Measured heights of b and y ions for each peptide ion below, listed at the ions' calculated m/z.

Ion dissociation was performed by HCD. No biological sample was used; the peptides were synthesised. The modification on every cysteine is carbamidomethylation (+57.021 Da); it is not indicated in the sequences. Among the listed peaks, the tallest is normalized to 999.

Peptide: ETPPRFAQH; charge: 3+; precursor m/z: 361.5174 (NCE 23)
426.727 : 999 "y7²⁺";
378.201 : 430 "y6²⁺";
156.077 : 110 "y1";
329.675 : 60 "y5²⁺";
755.395 : 30 "y6";
231.098 : 20 "b2";
477.251 : 20 "y8²⁺";
502.241 : 10 "y4"

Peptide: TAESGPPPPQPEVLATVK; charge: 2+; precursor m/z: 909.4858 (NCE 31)
686.895 : 999 "y13²⁺";
1178.678 : 589 "y11";
589.843 : 569 "y11²⁺";
1275.731 : 539 "y12";
638.369 : 410 "y12²⁺";
856.514 : 260 "y8";
173.092 : 210 "b2";
1372.783 : 200 "y13";
1081.625 : 190 "y10";
147.113 : 80 "y1";
302.135 : 80 "b3";
347.229 : 80 "y3";
246.181 : 70 "y2";
418.266 : 70 "y4";
531.350 : 70 "y5";
446.188 : 60 "b5";
543.241 : 60 "b6";
640.294 : 60 "b7";
1429.805 : 50 "y14";
715.406 : 40 "y14²⁺";
962.458 : 40 "b10";
389.167 : 30 "b4";
541.316 : 30 "y10²⁺";
984.572 : 30 "y9";
630.419 : 10 "y6";
1516.837 : 10 "y15"

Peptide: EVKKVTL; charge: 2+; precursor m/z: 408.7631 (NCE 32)
233.150 : 999 "y2";
132.102 : 948 "y1";
588.408 : 871 "y5";
343.216 : 730 "b6²⁺";
685.424 : 397 "b6";
460.313 : 384 "y4";
344.242 : 333 "y6²⁺";
584.377 : 256 "b5";
229.118 : 102 "b2";
294.708 : 77 "y5²⁺";
485.308 : 77 "b4";
357.213 : 64 "b3";
687.476 : 51 "y6";
292.692 : 38 "b5²⁺";
332.218 : 38 "y3"

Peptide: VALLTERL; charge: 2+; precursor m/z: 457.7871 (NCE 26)
744.461 : 999 "y6";
518.293 : 849 "y4";
631.377 : 849 "y5";
171.113 : 509 "b2";
815.499 : 410 "y7";
284.197 : 290 "b3";
417.246 : 90 "y3";
372.734 : 80 "y6²⁺";
288.203 : 30 "y2";
397.281 : 30 "b4";
132.102 : 20 "y1";
316.192 : 10 "y5²⁺";
783.472 : 10 "b7"

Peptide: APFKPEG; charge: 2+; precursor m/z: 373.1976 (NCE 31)
302.135 : 999 "y3";
337.679 : 649 "y6²⁺";
577.298 : 300 "y5";
430.230 : 170 "y4";
169.097 : 60 "b2";
674.351 : 40 "y6";
205.082 : 20 "y2"

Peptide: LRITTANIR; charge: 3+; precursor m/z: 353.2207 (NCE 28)
402.246 : 999 "y3";
473.283 : 759 "y4";
585.372 : 330 "b5";
270.192 : 300 "b2";
574.331 : 290 "y5";
175.119 : 270 "y1";
484.324 : 260 "b4";
288.203 : 250 "y2";
383.277 : 110 "b3";
656.409 : 80 "b6";
242.666 : 50 "b4²⁺";
472.785 : 40 "y8²⁺";
770.452 : 30 "b7";
201.627 : 20 "y3²⁺";
237.145 : 20 "y4²⁺";
675.378 : 20 "y6";
442.272 : 10 "b8²⁺"

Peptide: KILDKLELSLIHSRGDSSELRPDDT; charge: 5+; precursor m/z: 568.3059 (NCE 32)
120.066 : 999 "y1";
786.356 : 278 "y14²⁺";
470.297 : 200 "b4";
716.357 : 200 "y6";
717.826 : 155 "y13²⁺";
603.273 : 133 "y5";
524.573 : 122 "y14³⁺";
447.172 : 111 "y4";
842.898 : 78 "y15²⁺";
242.186 : 67 "b2";
845.400 : 67 "y7";
942.956 : 67 "y17²⁺";
628.973 : 55 "y17³⁺";
665.041 : 55 "b18³⁺";
708.055 : 55 "b19³⁺";
235.092 : 44 "y2";
355.270 : 44 "b3";
420.763 : 44 "b7²⁺";
577.363 : 44 "b10²⁺";
607.019 : 44 "b16³⁺";
666.668 : 44 "y18³⁺";
747.377 : 44 "y20³⁺";
828.417 : 44 "y22³⁺";
477.305 : 33 "b8²⁺";
520.821 : 33 "b9²⁺";
636.030 : 33 "b17³⁺";
709.682 : 33 "y19³⁺";
599.962 : 22 "y16³⁺";
790.075 : 22 "y21³⁺";
899.440 : 22 "y16²⁺";
999.498 : 22 "y18²⁺"

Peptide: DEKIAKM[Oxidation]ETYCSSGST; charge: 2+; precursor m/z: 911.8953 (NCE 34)
486.256 : 999 "b4";
557.293 : 629 "b5";
373.172 : 509 "b3";
207.098 : 400 "y2";
120.066 : 280 "y1";
245.077 : 260 "b2";
598.214 : 200 "y6";
438.183 : 160 "y5";
685.388 : 120 "b6";
351.151 : 110 "y4";
961.466 : 100 "b8";
1225.577 : 100 "b10";
1062.514 : 90 "b9";
264.119 : 60 "y3";
613.292 : 60 "b10²⁺";
761.277 : 60 "y7";
832.423 : 60 "b7";
852.366 : 60 "b15²⁺";
693.307 : 50 "b11²⁺";
1337.535 : 50 "y12";
531.760 : 40 "b9²⁺";
1266.498 : 40 "y11";
481.237 : 30 "b8²⁺";
736.823 : 30 "b12²⁺";
854.382 : 30 "y15²⁺";
1385.608 : 30 "b11";
1450.619 : 20 "y13"

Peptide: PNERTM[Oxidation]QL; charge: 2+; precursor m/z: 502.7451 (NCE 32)
907.430 : 999 "y7";
745.330 : 519 "b6";
437.198 : 400 "b7²⁺";
373.169 : 390 "b6²⁺";
793.387 : 370 "y6";
212.103 : 360 "b2";
873.388 : 230 "b7";
132.102 : 150 "y1";
497.247 : 140 "b4";
598.294 : 140 "b5";
664.345 : 130 "y5";
260.160 : 100 "y2";
299.651 : 70 "b5²⁺";
454.219 : 30 "y7²⁺";
407.196 : 20 "y3";
508.244 : 20 "y4"